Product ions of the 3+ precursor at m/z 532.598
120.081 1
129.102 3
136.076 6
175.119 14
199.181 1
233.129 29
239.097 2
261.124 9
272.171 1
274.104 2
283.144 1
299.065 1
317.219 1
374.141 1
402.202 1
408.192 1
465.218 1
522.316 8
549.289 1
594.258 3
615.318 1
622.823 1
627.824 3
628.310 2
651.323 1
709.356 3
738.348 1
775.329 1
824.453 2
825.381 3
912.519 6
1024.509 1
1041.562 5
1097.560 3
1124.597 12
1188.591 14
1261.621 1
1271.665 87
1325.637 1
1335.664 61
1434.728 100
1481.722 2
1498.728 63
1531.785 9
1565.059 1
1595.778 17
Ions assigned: 120.081 is immonium F, 136.076 is immonium Y, 175.119 is y1, 233.129 is a2, 261.124 is b2, 408.192 is b3, 522.316 is y4, 824.453 is y6-NH3, 912.519 is y7, 1041.562 is y8, 1124.597 is y9-CH4SO, 1188.591 is y9, 1271.665 is y10-CH4SO, 1335.664 is y10, 1434.728 is y11-CH4SO, 1498.728 is y11, 1595.778 is precursor
Plausible peptides:
#1 PYFM[Oxidation]EAYRPIHR (99%)
Molecular formula: C74H106N20O18S | Calculated mass: 1594.7715 Da | Matched intensity: 89% | Backbone bonds with an ion: 7 of 11 | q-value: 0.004 | Residues whose order the peaks leave open: A6-R8, P9-H11

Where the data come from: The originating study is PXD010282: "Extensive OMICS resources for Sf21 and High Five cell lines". Organisms in this study: Spodoptera frugiperda and Trichoplusia ni. Conditions of this sample: strain: High Five; material: cells; extract: tryptic peptides, high pH reversed-phase prefractionated; method: MaxQuant Andromeda peak list, HCD FTMS. Protease: trypsin. Peaks come from MaxQuant's processed lists, in which most multiply charged fragments are given as 1+.